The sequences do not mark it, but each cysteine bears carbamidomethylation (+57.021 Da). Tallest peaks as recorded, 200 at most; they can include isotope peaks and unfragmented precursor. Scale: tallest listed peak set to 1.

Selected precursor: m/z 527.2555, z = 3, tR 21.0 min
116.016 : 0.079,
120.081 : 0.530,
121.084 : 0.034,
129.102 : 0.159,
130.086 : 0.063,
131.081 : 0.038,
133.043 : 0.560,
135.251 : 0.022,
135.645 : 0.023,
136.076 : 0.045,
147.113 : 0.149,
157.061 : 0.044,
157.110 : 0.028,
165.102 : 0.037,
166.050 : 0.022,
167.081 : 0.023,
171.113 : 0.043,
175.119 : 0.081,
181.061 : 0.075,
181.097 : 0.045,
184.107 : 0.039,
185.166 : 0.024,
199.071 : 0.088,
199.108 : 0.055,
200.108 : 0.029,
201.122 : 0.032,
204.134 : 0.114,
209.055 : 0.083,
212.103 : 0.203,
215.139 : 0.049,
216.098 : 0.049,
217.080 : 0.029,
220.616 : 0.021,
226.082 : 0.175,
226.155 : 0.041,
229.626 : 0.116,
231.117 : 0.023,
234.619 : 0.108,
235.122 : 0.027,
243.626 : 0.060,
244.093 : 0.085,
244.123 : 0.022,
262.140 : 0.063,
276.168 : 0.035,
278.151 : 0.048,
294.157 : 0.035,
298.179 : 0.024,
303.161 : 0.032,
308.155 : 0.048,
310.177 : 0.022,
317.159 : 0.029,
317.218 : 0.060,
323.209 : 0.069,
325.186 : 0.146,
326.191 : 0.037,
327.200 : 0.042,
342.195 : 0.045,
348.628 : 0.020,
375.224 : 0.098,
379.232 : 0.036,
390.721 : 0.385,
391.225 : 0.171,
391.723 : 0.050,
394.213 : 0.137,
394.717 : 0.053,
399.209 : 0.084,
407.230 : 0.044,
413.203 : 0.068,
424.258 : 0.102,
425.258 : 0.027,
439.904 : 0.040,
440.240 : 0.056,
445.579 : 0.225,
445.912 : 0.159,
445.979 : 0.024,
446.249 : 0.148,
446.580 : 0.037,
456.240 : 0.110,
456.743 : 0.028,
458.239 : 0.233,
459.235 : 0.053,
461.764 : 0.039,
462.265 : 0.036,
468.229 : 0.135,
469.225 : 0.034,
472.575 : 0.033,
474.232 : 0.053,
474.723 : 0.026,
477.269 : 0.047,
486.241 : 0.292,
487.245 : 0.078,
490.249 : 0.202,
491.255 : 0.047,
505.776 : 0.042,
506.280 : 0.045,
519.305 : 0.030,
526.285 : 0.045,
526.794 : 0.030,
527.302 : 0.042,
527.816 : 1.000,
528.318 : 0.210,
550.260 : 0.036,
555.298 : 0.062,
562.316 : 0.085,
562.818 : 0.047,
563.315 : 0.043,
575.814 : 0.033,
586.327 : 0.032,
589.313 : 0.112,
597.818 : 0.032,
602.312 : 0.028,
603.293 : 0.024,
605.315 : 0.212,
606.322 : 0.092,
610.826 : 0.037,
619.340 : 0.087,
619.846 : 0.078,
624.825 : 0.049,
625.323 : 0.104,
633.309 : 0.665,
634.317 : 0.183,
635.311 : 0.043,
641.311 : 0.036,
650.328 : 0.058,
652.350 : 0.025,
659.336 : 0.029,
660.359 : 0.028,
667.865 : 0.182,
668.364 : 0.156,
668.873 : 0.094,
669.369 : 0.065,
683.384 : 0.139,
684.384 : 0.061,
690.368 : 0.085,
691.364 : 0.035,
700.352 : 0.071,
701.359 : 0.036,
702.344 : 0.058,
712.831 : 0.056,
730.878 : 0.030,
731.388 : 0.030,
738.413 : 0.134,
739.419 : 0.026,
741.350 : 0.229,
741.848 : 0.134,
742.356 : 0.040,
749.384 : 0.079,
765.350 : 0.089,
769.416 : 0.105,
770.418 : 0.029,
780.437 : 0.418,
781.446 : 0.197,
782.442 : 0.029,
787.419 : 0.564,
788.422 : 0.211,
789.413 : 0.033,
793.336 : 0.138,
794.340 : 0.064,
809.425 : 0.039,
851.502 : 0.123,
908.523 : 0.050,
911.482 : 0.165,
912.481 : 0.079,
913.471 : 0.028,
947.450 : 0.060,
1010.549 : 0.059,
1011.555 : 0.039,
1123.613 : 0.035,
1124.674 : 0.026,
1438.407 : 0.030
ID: RNQSFCPTVN(+0.98)LDK
Posterior probability: 99%
Modified residues: deamidation on N10
Elemental formula: C66H106N20O23S
Calculated mass: 1578.7460 Da
Bonds covered: 10 of 12
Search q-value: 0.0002
Protein match: Large ribosomal subunit protein uL15 (RPL27A, P46776)
Organism: Homo sapiens
Neutral mass: 1578.745 Da
Interpreted peaks: {"147.113": "y1+", "262.140": "y2+", "375.224": "y3+", "490.249": "y4+", "589.313": "y5+", "690.368": "y6+", "787.419": "y7+", "394.213": "y7++", "947.450": "y8+", "474.232": "y8++", "399.209": "b3+", "200.108": "b3++", "486.241": "b4+", "243.626": "b4++", "633.309": "b5+", "317.159": "b5++", "793.336": "b6+", "129.102": "y1-H2O+", "130.086": "y1-NH3+", "769.416": "y7-H2O+", "468.229": "b4-H2O+", "234.619": "b4-H2O++", "308.155": "b5-H2O++", "605.315": "a5+", "765.350": "a6+", "413.203": "internal-PTVN(+0.98)", "526.285": "internal-PTVN(+0.98)L", "641.311": "internal-PTVN(+0.98)LD", "120.081": "imm(F)", "133.043": "imm(C(cam))", "121.084": "imm(F) M+1", "235.122": "b4-H2O++ M+1", "394.717": "y7++ M+1", "487.245": "b4+ M+1", "491.255": "y4+ M+1", "606.322": "a5+ M+1", "634.317": "b5+ M+1", "770.418": "y7-H2O+ M+1", "788.422": "y7+ M+1", "794.340": "b6+ M+1"}

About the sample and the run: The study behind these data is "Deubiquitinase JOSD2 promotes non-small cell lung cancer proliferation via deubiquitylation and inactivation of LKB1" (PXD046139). This sample is of Homo sapiens origin. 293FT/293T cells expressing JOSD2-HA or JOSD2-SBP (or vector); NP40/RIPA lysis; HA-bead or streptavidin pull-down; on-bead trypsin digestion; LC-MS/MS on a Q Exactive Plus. Sample details: material: cell lysate affinity pull-down. The proteins underwent trypsin digestion. The fragmentation method was HCD, and the measurements were made on Q Exactive Plus.